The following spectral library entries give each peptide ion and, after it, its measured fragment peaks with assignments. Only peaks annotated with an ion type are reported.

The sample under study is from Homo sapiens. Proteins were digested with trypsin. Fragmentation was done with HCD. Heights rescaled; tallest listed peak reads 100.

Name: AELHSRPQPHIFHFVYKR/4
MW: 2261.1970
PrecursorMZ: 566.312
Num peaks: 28
110.072 57 imm(H)
120.082 31 imm(F)
136.077 41 imm(Y)
173.094 41 a2
175.120 34 y1
201.089 51 b2
356.713 19 y5²⁺
425.243 28 y6²⁺
466.281 37 y3
488.023 21 y15⁴⁺
488.269 36 y15⁴⁺+i
488.520 24 y15⁴⁺+2i
516.291 30 y16⁴⁺
516.542 52 y16⁴⁺+i
516.793 32 y16⁴⁺+2i
517.609 21 b13³⁺
577.301 43 b10²⁺
604.670 52 y14³⁺
633.845 23 b11²⁺
650.357 71 y15³⁺
650.691 100 y15³⁺+i
688.052 52 y16³⁺
707.380 28 b12²⁺
712.419 82 y5
775.907 14 b13²⁺
776.408 16 b13²⁺+i
849.479 31 y6
996.546 20 y7
Posterior probability: 99%

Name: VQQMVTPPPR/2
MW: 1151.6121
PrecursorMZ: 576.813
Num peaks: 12
175.118 15 y1
211.107 12 b2-NH3
228.133 52 b2
356.191 34 b3
454.243 7 y8-H2O²⁺
466.276 100 y4
487.230 10 b4
518.273 26 y9-H2O²⁺
567.323 77 y5
666.392 60 y6
797.432 53 y7
925.490 83 y8
Posterior probability: 99%

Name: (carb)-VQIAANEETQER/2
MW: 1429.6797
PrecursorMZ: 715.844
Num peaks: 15
304.161 6 y2
356.228 7 a3
384.222 47 b3
455.259 22 b4
533.267 14 y4
635.802 15 y11-H2O²⁺
662.308 16 y5
791.348 14 y6
888.362 8 y7-NH3
905.391 41 y7
959.409 9 y8-NH3
976.429 74 y8
1030.439 10 y9-NH3
1047.465 100 y9
1160.550 39 y10
Posterior probability: 99%

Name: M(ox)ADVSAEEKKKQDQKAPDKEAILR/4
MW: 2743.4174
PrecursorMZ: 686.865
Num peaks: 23
191.086 23 a2
219.081 21 b2
334.109 13 b3
471.276 14 y8²⁺
472.325 8 y4
506.797 7 y9²⁺
601.370 10 y5
626.357 7 y11-NH3²⁺
634.874 8 y11²⁺
670.866 59 p-CH4SO⁴⁺
671.116 100 p-CH4SO⁴⁺+i
682.612 10 p-NH3⁴⁺
729.463 11 y6
742.417 9 y19³⁺
771.429 46 y20³⁺
804.452 24 y21³⁺
820.465 9 y14²⁺
842.793 42 y22³⁺
843.127 72 y22³⁺+i
866.469 15 y23³⁺
866.805 27 y23³⁺+i
941.543 29 y8
1012.588 10 y9
Posterior probability: 99%

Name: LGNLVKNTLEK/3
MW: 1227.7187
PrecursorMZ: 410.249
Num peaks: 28
129.103 24 y1-H2O
130.087 11 y1-NH3
143.119 6 a2
147.114 18 y1
171.114 10 b2
172.072 22 internal GN
200.140 10 internal NL-CO
228.135 5 internal NL
257.161 6 a3
258.146 13 y2-H2O
276.157 12 y2
285.157 36 b3
366.718 4 y6²⁺
384.226 5 internal GNLV
389.241 5 y3
416.252 7 y7²⁺
472.795 12 y8²⁺
490.290 6 y4
521.305 6 y9-NH3²⁺
529.817 12 y9²⁺
549.322 4 y10-H2O²⁺
549.816 17 y10-NH3²⁺
558.328 100 y10²⁺
586.321 7 y5-H2O
604.333 24 y5
732.428 37 y6
831.497 27 y7
944.579 5 y8
Posterior probability: 99%